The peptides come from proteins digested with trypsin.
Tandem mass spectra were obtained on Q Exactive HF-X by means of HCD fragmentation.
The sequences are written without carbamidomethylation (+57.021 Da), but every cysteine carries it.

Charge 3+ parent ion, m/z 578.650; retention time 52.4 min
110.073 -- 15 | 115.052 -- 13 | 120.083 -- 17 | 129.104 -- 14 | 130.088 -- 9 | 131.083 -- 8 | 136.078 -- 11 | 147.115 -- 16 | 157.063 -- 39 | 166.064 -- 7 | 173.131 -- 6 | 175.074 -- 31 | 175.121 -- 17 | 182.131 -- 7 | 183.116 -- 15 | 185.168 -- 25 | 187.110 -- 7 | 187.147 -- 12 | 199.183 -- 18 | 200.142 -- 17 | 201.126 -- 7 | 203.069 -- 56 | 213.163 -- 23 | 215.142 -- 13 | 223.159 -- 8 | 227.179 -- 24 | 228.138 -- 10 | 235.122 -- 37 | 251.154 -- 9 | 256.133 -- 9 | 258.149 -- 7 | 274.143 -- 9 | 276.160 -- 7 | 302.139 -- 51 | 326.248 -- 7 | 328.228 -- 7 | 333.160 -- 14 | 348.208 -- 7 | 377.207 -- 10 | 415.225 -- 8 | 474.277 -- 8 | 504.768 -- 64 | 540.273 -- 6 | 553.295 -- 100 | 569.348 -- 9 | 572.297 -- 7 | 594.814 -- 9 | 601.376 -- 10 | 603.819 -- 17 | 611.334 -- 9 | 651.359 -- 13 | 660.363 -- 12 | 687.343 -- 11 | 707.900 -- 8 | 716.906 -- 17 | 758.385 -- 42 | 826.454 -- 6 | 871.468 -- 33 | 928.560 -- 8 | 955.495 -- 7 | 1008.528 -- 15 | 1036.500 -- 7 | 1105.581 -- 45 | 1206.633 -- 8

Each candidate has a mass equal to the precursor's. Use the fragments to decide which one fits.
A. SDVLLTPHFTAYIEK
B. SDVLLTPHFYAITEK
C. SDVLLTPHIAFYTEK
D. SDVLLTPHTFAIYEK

Answer: C

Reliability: 99%
Annotated peaks: [(110.073, "immonium H"), (120.083, "immonium F"), (129.104, "y_1-18"), (130.088, "y_1-17"), (136.078, "immonium Y"), (147.115, "y_1"), (175.074, "a_2"), (185.168, "VL-28 internal"), (187.147, "LT-28 internal"), (199.183, "LL-28 internal"), (203.069, "b_2"), (213.163, "VL internal"), (215.142, "LT internal"), (223.159, "HI-28 internal"), (227.179, "LL internal"), (235.122, "PH internal"), (251.154, "HI internal"), (258.149, "y_2-18"), (274.143, "a_3"), (276.160, "y_2"), (302.139, "b_3"), (326.248, "VLL internal"), (328.228, "LLT internal"), (348.208, "PHI internal"), (377.207, "y_3"), (415.225, "b_4"), (504.768, "y_8^2"), (540.273, "y_4"), (553.295, "y_9^2"), (594.814, "y_10-18^2"), (603.819, "y_10^2"), (651.359, "y_11-18^2"), (660.363, "y_11^2"), (687.343, "y_5"), (707.900, "y_12-18^2"), (716.906, "y_12^2"), (758.385, "y_6"), (871.468, "y_7"), (1008.528, "y_8"), (1105.581, "y_9"), (1206.633, "y_10")]